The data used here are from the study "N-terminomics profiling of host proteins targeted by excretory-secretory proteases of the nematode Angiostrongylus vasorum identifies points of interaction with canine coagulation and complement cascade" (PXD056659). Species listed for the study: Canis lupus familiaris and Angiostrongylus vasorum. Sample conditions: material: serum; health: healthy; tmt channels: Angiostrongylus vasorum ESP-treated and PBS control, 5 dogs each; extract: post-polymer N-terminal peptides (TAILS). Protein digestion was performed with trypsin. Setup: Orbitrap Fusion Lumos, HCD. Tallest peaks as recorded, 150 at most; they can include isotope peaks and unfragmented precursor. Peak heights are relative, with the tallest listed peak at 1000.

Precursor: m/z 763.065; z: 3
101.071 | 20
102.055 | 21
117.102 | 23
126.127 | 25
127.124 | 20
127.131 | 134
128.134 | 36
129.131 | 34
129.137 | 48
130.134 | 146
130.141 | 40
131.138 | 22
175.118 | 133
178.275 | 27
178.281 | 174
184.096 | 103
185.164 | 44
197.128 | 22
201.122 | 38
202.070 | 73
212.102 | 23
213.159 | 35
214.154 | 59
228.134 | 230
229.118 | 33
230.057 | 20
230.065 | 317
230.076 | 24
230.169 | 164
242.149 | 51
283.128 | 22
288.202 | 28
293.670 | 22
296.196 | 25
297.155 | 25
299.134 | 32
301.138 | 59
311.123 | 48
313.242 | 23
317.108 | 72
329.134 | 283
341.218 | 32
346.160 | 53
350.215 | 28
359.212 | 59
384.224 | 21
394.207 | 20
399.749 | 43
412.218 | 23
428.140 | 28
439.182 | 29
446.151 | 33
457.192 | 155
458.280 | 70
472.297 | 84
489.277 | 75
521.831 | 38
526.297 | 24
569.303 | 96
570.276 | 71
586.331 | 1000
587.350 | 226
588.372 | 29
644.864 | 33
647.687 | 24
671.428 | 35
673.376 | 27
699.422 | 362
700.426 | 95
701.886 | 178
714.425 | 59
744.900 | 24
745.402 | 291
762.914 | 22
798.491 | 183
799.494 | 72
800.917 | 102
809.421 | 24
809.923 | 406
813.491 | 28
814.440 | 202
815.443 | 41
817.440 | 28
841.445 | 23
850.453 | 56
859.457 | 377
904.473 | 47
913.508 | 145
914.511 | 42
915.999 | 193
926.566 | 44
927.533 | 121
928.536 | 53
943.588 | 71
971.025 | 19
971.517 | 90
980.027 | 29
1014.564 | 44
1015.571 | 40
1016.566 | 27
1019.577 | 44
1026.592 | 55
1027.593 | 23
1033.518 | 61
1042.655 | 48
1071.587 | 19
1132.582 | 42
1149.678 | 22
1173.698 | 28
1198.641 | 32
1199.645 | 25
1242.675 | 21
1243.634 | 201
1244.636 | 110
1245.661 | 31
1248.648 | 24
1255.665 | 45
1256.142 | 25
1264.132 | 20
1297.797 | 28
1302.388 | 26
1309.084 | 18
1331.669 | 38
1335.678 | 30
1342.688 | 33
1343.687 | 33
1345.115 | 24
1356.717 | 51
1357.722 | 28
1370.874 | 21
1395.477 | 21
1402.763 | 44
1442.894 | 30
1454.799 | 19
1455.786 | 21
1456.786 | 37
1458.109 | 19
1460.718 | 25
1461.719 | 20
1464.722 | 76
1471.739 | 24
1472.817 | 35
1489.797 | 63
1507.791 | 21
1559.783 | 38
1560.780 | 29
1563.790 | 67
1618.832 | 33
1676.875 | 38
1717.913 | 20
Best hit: (tmt)-EVQMVESGGDLVK(succ)PGGSLR
Confidence: 75%
Assigned peaks: immonium Q 101.071 | immonium E 102.055 | reporter 126.127 | reporter 127.124 | reporter 127.131 | reporter 128.134 | reporter 129.131 | reporter 129.137 | reporter 130.134 | reporter 130.141 | reporter 131.138 | y1 175.118 | internal-PGG 212.102 | internal-GGD 230.076 | cleaved tag 230.169 | y2 288.202 | y6^2 293.670 | internal-PGGS 299.134 | internal-SGGD 317.108 | b1 359.212 | internal-PGGSL 412.218 | b2 458.280 | y5 489.277 | y7 814.440 | y7 iso1 815.443 | y8 913.508 | y8 iso1 914.511 | y9 1026.592 | y9 iso1 1027.593 | y11 1198.641 | y11 iso1 1199.645 | y12 1255.665 | y13 1342.688 | y13 iso1 1343.687 | y14 1471.739